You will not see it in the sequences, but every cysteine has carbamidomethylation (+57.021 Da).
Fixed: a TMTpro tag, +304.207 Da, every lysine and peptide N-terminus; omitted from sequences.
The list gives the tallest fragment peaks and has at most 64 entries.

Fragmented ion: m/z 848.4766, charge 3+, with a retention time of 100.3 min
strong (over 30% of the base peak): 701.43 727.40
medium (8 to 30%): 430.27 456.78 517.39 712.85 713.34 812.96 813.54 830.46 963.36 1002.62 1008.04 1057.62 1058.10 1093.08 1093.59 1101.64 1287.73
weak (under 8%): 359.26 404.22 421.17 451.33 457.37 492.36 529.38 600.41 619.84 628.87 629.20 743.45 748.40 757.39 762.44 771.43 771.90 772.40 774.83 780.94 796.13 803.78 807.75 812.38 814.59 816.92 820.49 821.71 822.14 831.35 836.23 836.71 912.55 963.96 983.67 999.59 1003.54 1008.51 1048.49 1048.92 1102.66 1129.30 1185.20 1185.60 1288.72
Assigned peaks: 359.26 [y3], 404.22 [b1], 430.27 [y4], 456.78 [b7++], 517.39 [b2], 529.38 [y5], 600.41 [y6], 628.87 [b11++], 712.85 [b12-H2O++], 727.40 [b4], 771.43 [b13++], 780.94 [y15++], 812.96 [b14-H2O++], 822.14 [b14++], 912.55 [b7], 983.67 [b8], 1002.62 [y10], 1003.54 [y10 iso1], 1008.04 [b18++], 1057.62 [b19++], 1093.08 [b20++], 1101.64 [y11], 1102.66 [y11 iso1], 1185.20 [b22++], 1287.73 [y12], 1288.72 [y12 iso1]
Proposed peptide: VLPLGGAADGTWVTETAAVAALR
How sure: 99%
Runners-up: none close
Formula: C108[13C]7H188N28[15N]2O34 | Calculated mass: 2542.4080 Da | Matched intensity: 56% | Cleavages seen: 14 of 22 | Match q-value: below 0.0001 | Residues whose order the peaks leave open: P3-L4, G5-A7, D9-T11, E15-A17, A21-L22

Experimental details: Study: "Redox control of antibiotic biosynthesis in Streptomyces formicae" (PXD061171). Sample organism: Streptomyces formicae. Experimental condition: material: whole-cell biomass; medium: SFM agar; time: 5 days growth. Proteolytic enzyme: trypsin. The fragmentation method was CID, and the measurements were made on Orbitrap Eclipse. Expect fragment mass errors of up to 0.5 m/z.